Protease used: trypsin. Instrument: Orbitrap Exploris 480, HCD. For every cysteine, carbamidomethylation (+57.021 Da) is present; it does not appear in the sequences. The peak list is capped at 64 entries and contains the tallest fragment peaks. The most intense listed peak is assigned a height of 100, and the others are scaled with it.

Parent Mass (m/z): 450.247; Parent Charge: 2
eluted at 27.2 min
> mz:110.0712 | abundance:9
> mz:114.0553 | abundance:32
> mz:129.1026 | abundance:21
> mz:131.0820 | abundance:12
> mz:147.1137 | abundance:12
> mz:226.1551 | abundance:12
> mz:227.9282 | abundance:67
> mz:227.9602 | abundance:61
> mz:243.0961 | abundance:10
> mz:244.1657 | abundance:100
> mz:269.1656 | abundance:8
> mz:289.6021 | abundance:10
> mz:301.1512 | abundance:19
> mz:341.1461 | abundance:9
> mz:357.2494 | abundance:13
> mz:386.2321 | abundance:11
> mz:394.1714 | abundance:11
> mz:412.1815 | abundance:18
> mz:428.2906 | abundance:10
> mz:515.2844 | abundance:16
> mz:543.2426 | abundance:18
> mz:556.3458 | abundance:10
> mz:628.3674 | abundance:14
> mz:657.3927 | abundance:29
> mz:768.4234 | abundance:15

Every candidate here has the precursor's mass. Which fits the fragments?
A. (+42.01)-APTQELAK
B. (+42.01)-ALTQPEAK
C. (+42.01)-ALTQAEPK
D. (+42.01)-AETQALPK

Choice D ((+42.01)-AETQALPK). Match counts for b and y ions: 2 for A, 2 for B, 3 for C and 9 for D.

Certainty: confident
Peak identities: 147.11 y1+; 244.17 y2+; 357.25 y3+; 428.29 y4+; 556.35 y5+; 657.39 y6+; 114.06 b1+; 243.10 b2+; 543.24 b5+; 129.10 y1-H2O+; 226.16 y2-H2O+; 768.42 y7-H2O+; 301.15 internal TQA